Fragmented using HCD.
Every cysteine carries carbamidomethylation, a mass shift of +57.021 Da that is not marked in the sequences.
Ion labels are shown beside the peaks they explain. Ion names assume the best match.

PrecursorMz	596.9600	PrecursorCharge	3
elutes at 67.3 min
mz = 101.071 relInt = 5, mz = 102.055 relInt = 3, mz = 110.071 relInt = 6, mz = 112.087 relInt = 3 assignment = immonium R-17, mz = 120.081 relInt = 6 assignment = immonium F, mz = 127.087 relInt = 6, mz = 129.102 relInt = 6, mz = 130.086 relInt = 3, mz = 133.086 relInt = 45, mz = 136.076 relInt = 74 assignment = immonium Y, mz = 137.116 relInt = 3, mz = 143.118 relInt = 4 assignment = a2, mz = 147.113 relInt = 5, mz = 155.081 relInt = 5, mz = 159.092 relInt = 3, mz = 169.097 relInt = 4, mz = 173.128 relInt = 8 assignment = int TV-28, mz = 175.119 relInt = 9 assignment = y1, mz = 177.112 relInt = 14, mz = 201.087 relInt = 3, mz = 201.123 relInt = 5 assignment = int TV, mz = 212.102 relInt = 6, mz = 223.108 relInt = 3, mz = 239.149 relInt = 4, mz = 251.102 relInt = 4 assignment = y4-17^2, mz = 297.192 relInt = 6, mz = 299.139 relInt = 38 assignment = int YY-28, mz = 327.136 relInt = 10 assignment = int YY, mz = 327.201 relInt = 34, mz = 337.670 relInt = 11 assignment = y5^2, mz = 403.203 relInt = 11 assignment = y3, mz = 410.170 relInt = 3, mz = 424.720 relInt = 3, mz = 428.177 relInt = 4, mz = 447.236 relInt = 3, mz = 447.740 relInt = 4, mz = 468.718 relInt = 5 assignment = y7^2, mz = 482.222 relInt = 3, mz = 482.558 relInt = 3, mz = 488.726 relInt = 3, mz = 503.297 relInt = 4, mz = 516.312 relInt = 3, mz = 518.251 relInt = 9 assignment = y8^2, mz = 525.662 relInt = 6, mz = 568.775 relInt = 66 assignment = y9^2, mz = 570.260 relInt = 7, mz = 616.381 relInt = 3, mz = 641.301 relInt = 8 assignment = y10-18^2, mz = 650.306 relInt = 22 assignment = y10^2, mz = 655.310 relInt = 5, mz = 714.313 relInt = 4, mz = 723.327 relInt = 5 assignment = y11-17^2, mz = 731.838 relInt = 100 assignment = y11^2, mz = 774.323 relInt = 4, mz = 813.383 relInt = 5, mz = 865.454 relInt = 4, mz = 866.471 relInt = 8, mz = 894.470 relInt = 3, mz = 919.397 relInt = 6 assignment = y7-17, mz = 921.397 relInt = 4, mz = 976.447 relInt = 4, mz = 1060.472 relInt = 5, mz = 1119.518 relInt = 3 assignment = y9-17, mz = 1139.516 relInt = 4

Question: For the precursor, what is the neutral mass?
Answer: Evaluating 3 × (m/z − 1.00728) gives 1787.858 Da.

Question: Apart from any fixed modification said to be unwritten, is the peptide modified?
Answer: Negative.

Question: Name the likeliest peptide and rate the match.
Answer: IGRYYTVFDRDNNR
Reliability: 90%

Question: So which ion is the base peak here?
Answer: mz=731.838; ion=y11^2; description=the last 11 residues (YYTVFDRDNNR), charge 2+

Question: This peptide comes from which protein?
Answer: Cathepsin D (CTSD, P07339), residues 390 to 403.

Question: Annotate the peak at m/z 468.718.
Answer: The peak at m/z 468.718 is assigned to y7^2, which represents the last 7 residues (FDRDNNR), charge 2+.